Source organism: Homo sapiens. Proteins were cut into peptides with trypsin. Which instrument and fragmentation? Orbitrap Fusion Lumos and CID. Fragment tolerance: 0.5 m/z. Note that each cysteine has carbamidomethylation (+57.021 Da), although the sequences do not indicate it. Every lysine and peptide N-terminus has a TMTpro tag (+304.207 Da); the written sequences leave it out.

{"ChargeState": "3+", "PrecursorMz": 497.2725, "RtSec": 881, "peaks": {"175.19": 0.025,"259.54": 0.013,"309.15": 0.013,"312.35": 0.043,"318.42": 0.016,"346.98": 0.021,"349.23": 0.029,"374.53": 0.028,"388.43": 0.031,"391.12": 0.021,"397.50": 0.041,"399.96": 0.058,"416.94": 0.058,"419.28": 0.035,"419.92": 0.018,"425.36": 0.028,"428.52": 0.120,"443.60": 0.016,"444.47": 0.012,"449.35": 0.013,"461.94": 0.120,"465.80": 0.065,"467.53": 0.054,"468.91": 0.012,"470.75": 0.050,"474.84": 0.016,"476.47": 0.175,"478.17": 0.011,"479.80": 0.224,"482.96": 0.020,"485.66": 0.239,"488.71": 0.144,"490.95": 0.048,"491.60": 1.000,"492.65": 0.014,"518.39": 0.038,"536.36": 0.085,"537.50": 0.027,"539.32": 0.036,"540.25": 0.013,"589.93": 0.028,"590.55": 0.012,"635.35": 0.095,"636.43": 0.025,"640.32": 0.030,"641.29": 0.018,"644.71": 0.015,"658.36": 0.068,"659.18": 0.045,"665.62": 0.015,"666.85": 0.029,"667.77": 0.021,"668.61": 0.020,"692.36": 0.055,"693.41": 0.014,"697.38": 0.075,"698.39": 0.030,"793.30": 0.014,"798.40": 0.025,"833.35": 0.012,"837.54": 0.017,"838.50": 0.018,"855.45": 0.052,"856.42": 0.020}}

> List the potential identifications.
GSSVGTGTNLHR
Probability correct: 0.99

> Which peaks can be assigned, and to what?
- precursor-H2O^3, 491.60
- b8^2, 476.47
- y8^2, 428.52
- b4, 635.35
- b3, 536.36
- y6, 697.38
- b11^2, 658.36
- y7^2, 399.96
- b5, 692.36
- y8, 855.45
- y4, 539.32
- y6 M+1, 698.39
- y5, 640.32
- y6^2, 349.23
- y3, 425.36
- b10^2, 589.93
- b3 M+1, 537.50
- b4 M+1, 636.43
- y1, 175.19
- y7, 798.40
- y8 M+1, 856.42
- b5 M+1, 693.41
- y4 M+1, 540.25